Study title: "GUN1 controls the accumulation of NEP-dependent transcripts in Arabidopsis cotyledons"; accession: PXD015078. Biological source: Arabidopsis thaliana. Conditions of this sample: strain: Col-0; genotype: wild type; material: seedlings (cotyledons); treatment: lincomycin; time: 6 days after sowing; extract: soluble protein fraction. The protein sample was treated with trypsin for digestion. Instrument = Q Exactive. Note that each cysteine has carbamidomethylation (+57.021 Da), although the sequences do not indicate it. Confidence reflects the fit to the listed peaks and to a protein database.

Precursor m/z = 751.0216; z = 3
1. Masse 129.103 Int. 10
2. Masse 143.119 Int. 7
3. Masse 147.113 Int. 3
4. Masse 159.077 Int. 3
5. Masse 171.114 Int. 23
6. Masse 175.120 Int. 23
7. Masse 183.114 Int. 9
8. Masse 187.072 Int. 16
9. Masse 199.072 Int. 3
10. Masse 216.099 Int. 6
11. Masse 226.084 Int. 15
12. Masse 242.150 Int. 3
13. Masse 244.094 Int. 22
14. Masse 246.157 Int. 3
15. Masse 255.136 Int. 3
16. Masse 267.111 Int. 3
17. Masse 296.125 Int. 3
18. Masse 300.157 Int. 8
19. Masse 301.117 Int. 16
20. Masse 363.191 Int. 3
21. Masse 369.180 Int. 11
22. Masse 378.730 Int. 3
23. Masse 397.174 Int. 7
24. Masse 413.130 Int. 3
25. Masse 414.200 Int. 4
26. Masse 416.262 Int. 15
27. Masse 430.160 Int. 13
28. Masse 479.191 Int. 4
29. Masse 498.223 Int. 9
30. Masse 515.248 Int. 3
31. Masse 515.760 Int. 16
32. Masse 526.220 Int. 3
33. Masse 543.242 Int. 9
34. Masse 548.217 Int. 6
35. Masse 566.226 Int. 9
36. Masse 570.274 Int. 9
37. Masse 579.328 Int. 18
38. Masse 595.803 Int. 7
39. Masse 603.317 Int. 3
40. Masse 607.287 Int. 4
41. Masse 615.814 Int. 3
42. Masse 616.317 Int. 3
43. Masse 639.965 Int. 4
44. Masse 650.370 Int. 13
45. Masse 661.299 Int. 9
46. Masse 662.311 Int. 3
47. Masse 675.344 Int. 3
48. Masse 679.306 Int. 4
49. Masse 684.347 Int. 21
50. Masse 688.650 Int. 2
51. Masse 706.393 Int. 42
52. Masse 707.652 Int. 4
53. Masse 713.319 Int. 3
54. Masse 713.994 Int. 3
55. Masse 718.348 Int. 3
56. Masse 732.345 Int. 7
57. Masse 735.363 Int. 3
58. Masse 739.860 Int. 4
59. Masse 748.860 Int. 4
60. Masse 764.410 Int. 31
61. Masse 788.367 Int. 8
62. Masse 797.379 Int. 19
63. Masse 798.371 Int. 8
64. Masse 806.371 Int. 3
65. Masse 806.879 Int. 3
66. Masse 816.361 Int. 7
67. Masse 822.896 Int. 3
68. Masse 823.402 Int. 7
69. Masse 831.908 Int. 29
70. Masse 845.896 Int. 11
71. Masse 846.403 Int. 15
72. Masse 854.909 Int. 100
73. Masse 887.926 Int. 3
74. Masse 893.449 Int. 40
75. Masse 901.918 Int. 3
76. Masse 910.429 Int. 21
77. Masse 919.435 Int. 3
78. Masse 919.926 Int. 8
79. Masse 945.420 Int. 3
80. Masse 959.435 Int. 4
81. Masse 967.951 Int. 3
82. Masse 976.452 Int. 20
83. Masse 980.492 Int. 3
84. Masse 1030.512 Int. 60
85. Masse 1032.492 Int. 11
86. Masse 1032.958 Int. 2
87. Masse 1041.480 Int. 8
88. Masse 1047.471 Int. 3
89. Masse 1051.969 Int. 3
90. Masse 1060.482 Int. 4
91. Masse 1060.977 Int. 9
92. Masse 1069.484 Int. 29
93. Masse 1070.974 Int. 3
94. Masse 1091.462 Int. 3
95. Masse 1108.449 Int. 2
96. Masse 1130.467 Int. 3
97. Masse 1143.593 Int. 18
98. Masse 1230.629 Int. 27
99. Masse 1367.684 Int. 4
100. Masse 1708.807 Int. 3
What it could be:
#1 IGENEPS[+27.9949]EHSIHENAYGLAR | 0.90
PTMs: formylation on S7 | Share of listed intensity explained: 71% | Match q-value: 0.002 | Observed mass: 2250.043 Da | Order taken from the database: P6-S7, G17-L18
Fragment annotation:
y1 175.120
y2 246.157
y4 416.262
y5 579.328
y6 650.370
y7 764.410
y8 893.449
y9 1030.512
y9 2+ 515.760
y10 1143.593
y11 1230.629
y11 2+ 615.814
y12 1367.684
y12 2+ 684.347
y13 2+ 748.860
y15 1708.807
y15 2+ 854.909
y16 2+ 919.435
y17 2+ 976.452
y19 2+ 1069.484
b2 171.114
b3 300.157
b4 414.200
b5 543.242
b10 1108.449
y12-H2O 2+ 675.344
y13-H2O 2+ 739.860
y14-H2O 2+ 797.379
y15-H2O 2+ 845.896
y15-NH3 2+ 846.403
y16-H2O 2+ 910.429
y17-NH3 2+ 967.951
y19-H2O 2+ 1060.482
y19-NH3 2+ 1060.977
b4-NH3 397.174
b5-NH3 526.220
a2 143.119
a5 515.248
internal GE-CO 159.077
internal GE 187.072
internal EN-CO 216.099
internal EN-H2O 226.084
internal GLA 242.150
internal EN 244.094
internal EH 267.111
internal GEN 301.117
internal GENE 430.160
internal PS[+27.9949]EH 479.191
internal PS[+27.9949]EHS 566.226
internal PS[+27.9949]EHSI 679.306
y11 2+ isotope 616.317